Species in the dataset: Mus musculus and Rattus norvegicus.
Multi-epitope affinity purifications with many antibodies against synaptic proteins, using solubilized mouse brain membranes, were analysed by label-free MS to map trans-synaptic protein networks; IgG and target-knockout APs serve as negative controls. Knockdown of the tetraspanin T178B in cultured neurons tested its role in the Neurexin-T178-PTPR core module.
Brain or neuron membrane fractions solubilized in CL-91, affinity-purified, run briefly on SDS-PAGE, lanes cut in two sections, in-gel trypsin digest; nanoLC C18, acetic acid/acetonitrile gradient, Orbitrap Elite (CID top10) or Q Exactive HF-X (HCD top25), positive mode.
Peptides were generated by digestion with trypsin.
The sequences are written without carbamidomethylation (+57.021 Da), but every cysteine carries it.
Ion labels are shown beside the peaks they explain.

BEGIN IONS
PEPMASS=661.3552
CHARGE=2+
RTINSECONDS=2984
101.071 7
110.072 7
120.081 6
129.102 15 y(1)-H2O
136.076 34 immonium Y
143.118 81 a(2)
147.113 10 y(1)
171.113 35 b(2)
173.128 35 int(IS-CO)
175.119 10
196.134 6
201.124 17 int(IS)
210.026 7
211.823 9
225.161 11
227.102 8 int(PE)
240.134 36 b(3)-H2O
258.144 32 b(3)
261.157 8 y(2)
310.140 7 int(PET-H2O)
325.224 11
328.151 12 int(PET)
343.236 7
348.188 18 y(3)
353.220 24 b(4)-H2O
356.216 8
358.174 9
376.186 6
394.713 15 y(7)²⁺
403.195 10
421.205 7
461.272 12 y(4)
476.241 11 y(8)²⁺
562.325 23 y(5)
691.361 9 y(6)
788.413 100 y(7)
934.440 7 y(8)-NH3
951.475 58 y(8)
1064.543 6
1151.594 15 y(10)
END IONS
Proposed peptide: GISIYPETLSNK
Reliability: secure
Chemical formula: C59H96N14O20
Monoisotopic mass: 1320.6925 Da
Precursor error: +2.5 ppm
Backbone bonds with an ion: 10 of 11
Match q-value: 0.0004
Order not shown by the fragments: G1-I2